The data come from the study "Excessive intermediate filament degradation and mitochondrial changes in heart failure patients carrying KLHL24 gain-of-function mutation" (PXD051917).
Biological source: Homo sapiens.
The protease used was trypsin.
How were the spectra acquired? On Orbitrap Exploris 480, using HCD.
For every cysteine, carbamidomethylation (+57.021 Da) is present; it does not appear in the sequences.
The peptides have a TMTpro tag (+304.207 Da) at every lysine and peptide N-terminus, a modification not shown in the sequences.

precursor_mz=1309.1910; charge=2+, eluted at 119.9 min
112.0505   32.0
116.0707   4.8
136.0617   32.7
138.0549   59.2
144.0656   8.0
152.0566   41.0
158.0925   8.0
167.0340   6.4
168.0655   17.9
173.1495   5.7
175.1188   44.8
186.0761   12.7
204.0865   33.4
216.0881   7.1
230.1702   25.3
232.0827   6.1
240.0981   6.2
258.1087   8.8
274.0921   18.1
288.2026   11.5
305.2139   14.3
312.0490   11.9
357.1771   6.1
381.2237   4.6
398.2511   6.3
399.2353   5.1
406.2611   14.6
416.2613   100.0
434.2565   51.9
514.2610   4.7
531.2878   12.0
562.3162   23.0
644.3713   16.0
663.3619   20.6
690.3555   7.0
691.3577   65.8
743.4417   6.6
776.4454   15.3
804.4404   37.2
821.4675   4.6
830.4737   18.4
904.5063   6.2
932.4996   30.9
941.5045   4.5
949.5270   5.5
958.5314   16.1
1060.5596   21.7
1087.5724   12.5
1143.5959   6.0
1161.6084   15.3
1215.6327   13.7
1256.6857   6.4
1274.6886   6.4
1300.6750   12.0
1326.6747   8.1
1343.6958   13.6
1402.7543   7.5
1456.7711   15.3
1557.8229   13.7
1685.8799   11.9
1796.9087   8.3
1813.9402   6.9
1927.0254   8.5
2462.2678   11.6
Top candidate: EQELQQTLQQEQSVLDQLR
Conf.: almost certain
Lower-ranked matches: none
Molecular formula: C104[13C]7H186N30[15N]2O40
Theoretical neutral mass: 2616.3680 Da
Share of listed intensity explained: 68%
Protein match: Plectin (PLEC, Q15149)
Location: 2199-2217
Neutral mass: 2616.367 Da
Identified fragments: 416.2613 y(3), 691.3577 b(3), 434.2565 b(1), 175.1188 y(1), 804.4404 b(4), 932.4996 b(5), 562.3162 b(2), 1060.5596 b(6), 663.3619 a(3), 830.4737 y(7), 958.5314 y(8), 644.3713 y(5), 1161.6084 b(7), 776.4454 a(4), 1456.7711 y(12), 406.2611 a(1), 305.2139 tag ion, 1557.8229 y(13), 1215.6327 y(10), 1343.6958 y(11), 1087.5724 y(9), 531.2878 y(4), 1300.6750 parent-NH3++, 1685.8799 y(14), 288.2026 y(2), 258.1087 internal QE, 1927.0254 y(16), 1796.9087 y(15)-NH3, 1326.6747 y(11)-NH3, 158.0925 y(1)-NH3, 1402.7543 b(9), 1813.9402 y(15), 743.4417 y(6), 1256.6857 b(8)-H2O, 1274.6886 b(8), 398.2511 y(3)-H2O, 240.0981 internal QE-H2O, 904.5063 a(5), 357.1771 internal LDQ, 1143.5959 b(7)-H2O, 399.2353 y(3)-NH3, 514.2610 y(4)-NH3, 941.5045 y(8)-NH3